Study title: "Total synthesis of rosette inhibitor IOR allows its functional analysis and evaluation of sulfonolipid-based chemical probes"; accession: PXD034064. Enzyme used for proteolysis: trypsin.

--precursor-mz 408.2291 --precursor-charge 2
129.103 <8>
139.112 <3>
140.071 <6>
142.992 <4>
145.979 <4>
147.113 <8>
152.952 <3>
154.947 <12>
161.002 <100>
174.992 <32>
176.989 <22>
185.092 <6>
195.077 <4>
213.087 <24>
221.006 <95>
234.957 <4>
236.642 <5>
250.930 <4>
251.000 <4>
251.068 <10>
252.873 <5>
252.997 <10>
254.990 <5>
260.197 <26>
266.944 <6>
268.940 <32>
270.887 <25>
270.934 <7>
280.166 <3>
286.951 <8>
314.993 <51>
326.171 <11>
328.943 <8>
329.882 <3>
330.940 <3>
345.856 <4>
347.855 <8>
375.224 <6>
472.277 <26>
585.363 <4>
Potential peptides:
  ETLPDLK (confidence 0.99)
Explained intensity: 19%
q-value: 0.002
From protein: dynamin GTPase (PTSG_06130, F2UC13)
Neutral mass: 814.444 Da
Explained peaks:
129.103	y1-H2O
147.113	y1
213.087	b2-H2O
236.642	y4 2+
260.197	y2
326.171	b3-H2O
375.224	y3
472.277	y4
585.363	y5